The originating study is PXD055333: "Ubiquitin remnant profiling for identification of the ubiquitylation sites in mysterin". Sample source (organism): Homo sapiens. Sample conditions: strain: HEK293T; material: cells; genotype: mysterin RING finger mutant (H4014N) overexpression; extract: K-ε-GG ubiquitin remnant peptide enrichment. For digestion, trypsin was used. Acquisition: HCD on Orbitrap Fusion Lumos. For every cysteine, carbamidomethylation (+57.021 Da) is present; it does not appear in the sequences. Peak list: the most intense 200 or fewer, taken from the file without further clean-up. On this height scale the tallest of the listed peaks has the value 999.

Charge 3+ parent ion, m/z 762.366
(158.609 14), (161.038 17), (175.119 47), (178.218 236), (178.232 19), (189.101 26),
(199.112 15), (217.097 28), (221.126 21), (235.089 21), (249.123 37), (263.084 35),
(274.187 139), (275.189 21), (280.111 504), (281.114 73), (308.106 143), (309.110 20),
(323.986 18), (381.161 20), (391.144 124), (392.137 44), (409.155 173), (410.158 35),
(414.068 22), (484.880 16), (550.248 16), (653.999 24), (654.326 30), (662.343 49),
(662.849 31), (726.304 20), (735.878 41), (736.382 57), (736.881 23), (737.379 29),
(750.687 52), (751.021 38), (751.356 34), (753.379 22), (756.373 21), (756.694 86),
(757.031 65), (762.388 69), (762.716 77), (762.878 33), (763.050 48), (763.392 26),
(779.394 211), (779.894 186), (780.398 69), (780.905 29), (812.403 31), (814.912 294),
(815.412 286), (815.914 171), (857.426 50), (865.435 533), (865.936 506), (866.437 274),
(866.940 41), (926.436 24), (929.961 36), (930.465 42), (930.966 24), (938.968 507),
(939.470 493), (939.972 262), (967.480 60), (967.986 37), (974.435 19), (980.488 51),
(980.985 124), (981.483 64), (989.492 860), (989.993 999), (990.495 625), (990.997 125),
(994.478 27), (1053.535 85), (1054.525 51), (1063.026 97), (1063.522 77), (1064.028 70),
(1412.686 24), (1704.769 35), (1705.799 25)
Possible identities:
1. CFTFTASFNRPNLYYEVR (99%)
Formula: C105H149N27O29S
Calculated mass: 2284.0735 Da
From protein: ATP-dependent DNA helicase Q1 (RECQL, P46063)
Species: Homo sapiens
Neutral mass: 2284.076 Da
Annotated peaks:
- y1, 175.119
- y2, 274.187
- y8, 1053.535
- y10^2, 662.343
- y11^2, 735.878
- y12^2, 779.394
- y13^2, 814.912
- y14^2, 865.435
- y15^2, 938.968
- y16^2, 989.492
- y17^2, 1063.026
- b2, 308.106
- b3, 409.155
- y15-H2O^2, 929.961
- y16-H2O^2, 980.488
- y16-NH3^2, 980.985
- b3-H2O, 391.144
- a2, 280.111
- a3, 381.161
- precursor-NH3^3, 756.694
- int(FT-CO), 221.126
- int(FT), 249.123
- y2 isotope, 275.189
- a2 isotope, 281.114
- b2 isotope, 309.110
- b3 isotope, 410.158
- y10^2 isotope, 662.849
- y11^2 isotope, 736.382
- y11^2 2nd isotope, 736.881
- y11^2 3rd isotope, 737.379
- precursor-NH3^3 isotope, 757.031
- y12^2 isotope, 779.894
- y12^2 2nd isotope, 780.398
- y12^2 3rd isotope, 780.905
- y13^2 isotope, 815.412
- y13^2 2nd isotope, 815.914
- y14^2 isotope, 865.936
- y14^2 2nd isotope, 866.437
- y14^2 3rd isotope, 866.940
- y15-H2O^2 isotope, 930.465
- y15-H2O^2 2nd isotope, 930.966
- y15^2 isotope, 939.470
- y15^2 2nd isotope, 939.972
- y16-NH3^2 isotope, 981.483
- y16^2 isotope, 989.993
- y16^2 2nd isotope, 990.495
- y16^2 3rd isotope, 990.997
- y17^2 isotope, 1063.522
- y17^2 2nd isotope, 1064.028